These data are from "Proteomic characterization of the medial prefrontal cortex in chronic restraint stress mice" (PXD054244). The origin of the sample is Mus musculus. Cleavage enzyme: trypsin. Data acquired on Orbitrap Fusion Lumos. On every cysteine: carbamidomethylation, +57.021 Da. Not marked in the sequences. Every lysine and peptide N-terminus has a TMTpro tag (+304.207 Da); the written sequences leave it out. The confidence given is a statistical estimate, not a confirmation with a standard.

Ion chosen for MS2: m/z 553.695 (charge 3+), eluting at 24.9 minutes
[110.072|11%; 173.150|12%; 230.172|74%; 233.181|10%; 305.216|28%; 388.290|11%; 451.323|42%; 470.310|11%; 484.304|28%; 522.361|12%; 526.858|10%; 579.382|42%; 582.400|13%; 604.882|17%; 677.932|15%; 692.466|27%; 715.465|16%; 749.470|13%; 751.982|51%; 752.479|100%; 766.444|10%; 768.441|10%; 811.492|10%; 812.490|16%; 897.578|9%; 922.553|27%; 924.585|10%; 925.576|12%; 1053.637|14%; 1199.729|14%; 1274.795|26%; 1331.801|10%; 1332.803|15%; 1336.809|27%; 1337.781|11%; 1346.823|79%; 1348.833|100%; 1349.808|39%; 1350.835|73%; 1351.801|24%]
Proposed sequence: KTELGAK
Estimated confidence: 99%
Mods: only the fixed ones; Elemental formula: C56[13C]21H134N12[15N]6O20; Intensity explained: 21%; Bonds covered: 5 of 6; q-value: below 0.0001; Protein: Eukaryotic translation initiation factor 3 subunit A (Eif3a, P23116); Stretches of unproven order: T2-E3
What each peak is:
579.38 y3
451.32 y1
305.22 intact tag
484.30 b3++
692.47 y4
922.55 y6
604.88 b6++
522.36 y2